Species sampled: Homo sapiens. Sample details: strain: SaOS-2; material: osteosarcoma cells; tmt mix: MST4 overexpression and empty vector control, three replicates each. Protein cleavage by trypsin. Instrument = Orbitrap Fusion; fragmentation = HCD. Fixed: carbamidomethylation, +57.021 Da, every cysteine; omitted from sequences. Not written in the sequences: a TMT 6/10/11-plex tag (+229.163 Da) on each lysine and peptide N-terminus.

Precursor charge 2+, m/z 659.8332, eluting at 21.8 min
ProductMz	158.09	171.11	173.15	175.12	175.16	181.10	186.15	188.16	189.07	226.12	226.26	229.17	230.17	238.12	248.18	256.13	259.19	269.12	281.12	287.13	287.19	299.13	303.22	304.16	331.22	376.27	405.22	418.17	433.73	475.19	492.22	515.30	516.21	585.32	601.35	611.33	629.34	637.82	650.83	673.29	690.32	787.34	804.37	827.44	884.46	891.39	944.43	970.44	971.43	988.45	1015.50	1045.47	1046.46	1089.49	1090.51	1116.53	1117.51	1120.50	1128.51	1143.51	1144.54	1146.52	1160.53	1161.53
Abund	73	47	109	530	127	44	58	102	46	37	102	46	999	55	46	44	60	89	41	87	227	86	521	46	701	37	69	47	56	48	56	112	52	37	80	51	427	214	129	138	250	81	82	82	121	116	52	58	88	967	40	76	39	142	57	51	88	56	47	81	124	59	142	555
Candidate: TPSNPTGMER
Est. probability: 0.99
Elemental formula: C51[13C]4H92N15[15N]O19S | Calculated mass: 1317.6550 Da | Precursor error: -2.4 ppm | Bond coverage: 8 of 9 | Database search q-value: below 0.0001 | Protein: DNA polymerase subunit gamma-1 (POLG, P54098) | Residues: 1199-1208
Fragment annotation:
* 158.09 = y1-17
* 175.12 = y1
* 189.07 = int(GM)
* 230.17 = whole tag
* 238.12 = int(PTG-18)
* 256.13 = int(PTG)
* 281.12 = int(PSN-18)
* 287.13 = y2-17
* 299.13 = int(PSN)
* 303.22 = a1
* 304.16 = y2
* 331.22 = b1
* 418.17 = y3-17
* 475.19 = y4-17
* 492.22 = y4
* 515.30 = b3
* 516.21 = int(PTGME)
* 611.33 = b4-18
* 629.34 = b4
* 650.83 = precursor-18^2+
* 673.29 = y6-17
* 690.32 = y6
* 787.34 = y7-17
* 804.37 = y7
* 827.44 = b6
* 884.46 = b7
* 891.39 = y8
* 970.44 = y9-18
* 971.43 = y9-17
* 988.45 = y9
* 1015.50 = b8
* 1144.54 = b9